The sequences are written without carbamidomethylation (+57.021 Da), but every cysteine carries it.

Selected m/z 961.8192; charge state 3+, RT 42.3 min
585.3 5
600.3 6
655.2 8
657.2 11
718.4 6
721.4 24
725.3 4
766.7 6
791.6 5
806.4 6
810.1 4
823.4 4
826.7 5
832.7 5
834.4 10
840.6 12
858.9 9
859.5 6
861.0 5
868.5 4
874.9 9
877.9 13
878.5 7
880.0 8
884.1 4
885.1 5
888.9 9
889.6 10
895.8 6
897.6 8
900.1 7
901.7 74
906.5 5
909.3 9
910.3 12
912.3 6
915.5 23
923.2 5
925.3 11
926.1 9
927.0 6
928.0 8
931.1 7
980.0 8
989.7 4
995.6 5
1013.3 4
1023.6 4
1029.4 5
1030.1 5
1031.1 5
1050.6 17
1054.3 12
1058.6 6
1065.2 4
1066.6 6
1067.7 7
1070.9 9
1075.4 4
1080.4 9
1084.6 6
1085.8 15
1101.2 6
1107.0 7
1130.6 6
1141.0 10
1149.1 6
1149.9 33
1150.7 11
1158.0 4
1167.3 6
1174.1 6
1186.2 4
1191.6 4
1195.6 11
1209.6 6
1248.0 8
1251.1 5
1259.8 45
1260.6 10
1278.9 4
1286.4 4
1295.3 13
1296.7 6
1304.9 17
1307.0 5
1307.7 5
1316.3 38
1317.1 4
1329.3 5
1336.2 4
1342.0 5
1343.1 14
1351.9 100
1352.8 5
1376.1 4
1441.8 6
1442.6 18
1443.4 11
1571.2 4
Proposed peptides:
1. VLDELTLTKADLEM[+15.9949]QIESLTEELAY	0.99
Mods: oxidation on M14; Formula: C126H207N27O47S; Explained intensity: 42%; Cleavages seen: 17 of 24; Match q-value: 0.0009; Observed mass: 2882.436 Da; Termini: one end was not made by the enzyme
Fragment matches:
| m/z | ion |
|---|---|
| 725.3 | y6+ |
| 925.3 | y8+ |
| 1054.3 | y9+ |
| 1167.3 | y10+ |
| 1295.3 | y11+ |
| 1442.6 | y12+ |
| 1050.6 | y18++ |
| 1107.0 | y19++ |
| 1336.2 | y23++ |
| 1013.3 | b9+ |
| 1084.6 | b10+ |
| 657.2 | b12++ |
| 1441.8 | b13+ |
| 721.4 | b13++ |
| 858.9 | b15++ |
| 915.5 | b16++ |
| 980.0 | b17++ |
| 1080.4 | b19++ |
| 1130.6 | b20++ |
| 1195.6 | b21++ |
| 1259.8 | b22++ |
| 1316.3 | b23++ |
| 1351.9 | b24++ |
| 1343.1 | b24-NH3++ or b24-H2O++ |
| 1443.4 | y12+ isotope |

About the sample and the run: Taxonomy: Homo sapiens. Proteolysis: trypsin. Recorded with CID fragmentation (instrument: LTQ Orbitrap). Expect fragment mass errors of up to 0.5 m/z.